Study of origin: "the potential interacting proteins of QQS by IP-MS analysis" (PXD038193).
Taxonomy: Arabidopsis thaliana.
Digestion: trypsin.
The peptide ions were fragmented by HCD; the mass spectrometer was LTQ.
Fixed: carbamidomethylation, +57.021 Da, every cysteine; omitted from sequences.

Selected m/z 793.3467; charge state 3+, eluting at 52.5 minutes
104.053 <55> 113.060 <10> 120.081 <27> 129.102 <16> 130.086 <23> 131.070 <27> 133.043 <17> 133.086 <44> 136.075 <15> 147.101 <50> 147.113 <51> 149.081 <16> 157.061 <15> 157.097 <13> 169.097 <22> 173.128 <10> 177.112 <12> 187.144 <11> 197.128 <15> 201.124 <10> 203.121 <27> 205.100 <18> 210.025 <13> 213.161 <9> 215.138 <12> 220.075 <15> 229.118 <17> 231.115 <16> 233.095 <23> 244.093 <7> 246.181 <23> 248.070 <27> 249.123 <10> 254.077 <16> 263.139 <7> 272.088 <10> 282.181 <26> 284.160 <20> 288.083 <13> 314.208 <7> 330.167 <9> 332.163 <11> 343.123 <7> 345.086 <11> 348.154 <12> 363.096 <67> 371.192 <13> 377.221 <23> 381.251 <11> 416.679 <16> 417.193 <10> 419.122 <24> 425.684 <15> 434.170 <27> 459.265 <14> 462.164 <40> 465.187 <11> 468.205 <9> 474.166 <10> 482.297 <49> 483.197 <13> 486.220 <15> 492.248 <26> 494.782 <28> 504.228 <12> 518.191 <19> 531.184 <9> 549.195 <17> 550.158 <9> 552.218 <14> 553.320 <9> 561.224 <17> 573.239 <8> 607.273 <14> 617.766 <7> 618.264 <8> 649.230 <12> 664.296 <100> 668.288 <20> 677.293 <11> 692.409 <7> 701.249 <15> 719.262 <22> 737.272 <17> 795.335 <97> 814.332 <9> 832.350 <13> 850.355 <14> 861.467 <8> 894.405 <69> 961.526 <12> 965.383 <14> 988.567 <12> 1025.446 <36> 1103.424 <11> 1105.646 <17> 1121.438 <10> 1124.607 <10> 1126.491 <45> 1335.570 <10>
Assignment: CSDVSSTIDSSLTMVMGDDMVK (confident)
Elemental formula: C94H160N24O39S4
Monoisotopic mass: 2377.0157 Da
Observed mass: 2377.018 Da
Peak identities: {"y6": 664.296, "y7": 795.335, "y8": 894.405, "b3": 363.096, "M immonium": 104.053, "y1": 147.113, "y10": 1126.491, "b4": 462.164, "y9": 1025.446, "int MV-CO": 203.121, "b2": 248.070, "a4": 434.170, "y4": 492.248, "int MGDD": 419.122, "y2": 246.181, "int TM": 233.095, "y3": 377.221, "y1-NH3": 130.086, "b7-H2O": 719.262, "int TM-CO": 205.100, "a1": 133.043, "b7": 737.272, "b5": 549.195, "int ID": 229.118, "y1-H2O": 129.102, "int MV": 231.115, "a2": 220.075, "int TI-H2O": 197.128, "b8": 850.355, "y5": 607.273, "b9": 965.383, "b8-H2O": 832.350, "int GDD": 288.083, "int TI": 215.138, "int TMV": 332.163, "int TI-CO": 187.144, "b3-H2O": 345.086, "b11-H2O": 1121.438, "int SL": 201.124, "int SL-CO": 173.128, "b13-H2O": 1335.570, "b5-H2O": 531.184, "int TID": 330.167}